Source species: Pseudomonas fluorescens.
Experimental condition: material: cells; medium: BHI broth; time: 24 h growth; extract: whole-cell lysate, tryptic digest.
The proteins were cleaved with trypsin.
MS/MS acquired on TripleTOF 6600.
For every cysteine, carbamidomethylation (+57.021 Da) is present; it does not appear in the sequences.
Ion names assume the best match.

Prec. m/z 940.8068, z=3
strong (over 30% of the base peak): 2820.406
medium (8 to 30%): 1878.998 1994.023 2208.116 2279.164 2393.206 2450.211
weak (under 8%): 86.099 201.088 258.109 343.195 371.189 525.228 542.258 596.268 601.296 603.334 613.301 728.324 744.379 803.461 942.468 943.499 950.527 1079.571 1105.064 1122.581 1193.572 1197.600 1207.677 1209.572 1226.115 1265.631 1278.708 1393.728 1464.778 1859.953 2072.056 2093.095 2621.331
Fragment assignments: 803.46 is y8, 950.53 is y9, 1079.57 is y10, 1207.68 is y11, 1278.71 is y12, 1393.73 is y13, 1464.78 is y14, 1879.00 is y18, 1994.02 is y19, 2093.10 is y20, 2208.12 is y21, 2279.16 is y22, 2393.21 is y23, 2450.21 is y24, 201.09 is b2, 258.11 is b3, 371.19 is b4, 542.26 is b6, 613.30 is b7, 728.32 is b8, 1209.57 is b13, 525.23 is b6-NH3, 596.27 is b7-NH3, 343.20 is a4, 2820.41 is precursor, 601.30 is int. PGLFAD, 86.10 is imm L/I
Possible sequences:
1) AEGLGNADVDPGLFADAKEFSLNSAIAK | 0.99
Modified residues: none
Chemical formula: C124H194N32O43
Calculated monoisotopic mass: 2819.3978 Da
Explained intensity: 87%
Bonds covered: 17 of 27
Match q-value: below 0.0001
Protein: Glycine--tRNA ligase beta subunit (glyS, C3KE40)
Residues: 588-615
Precursor neutral mass: 2819.399 Da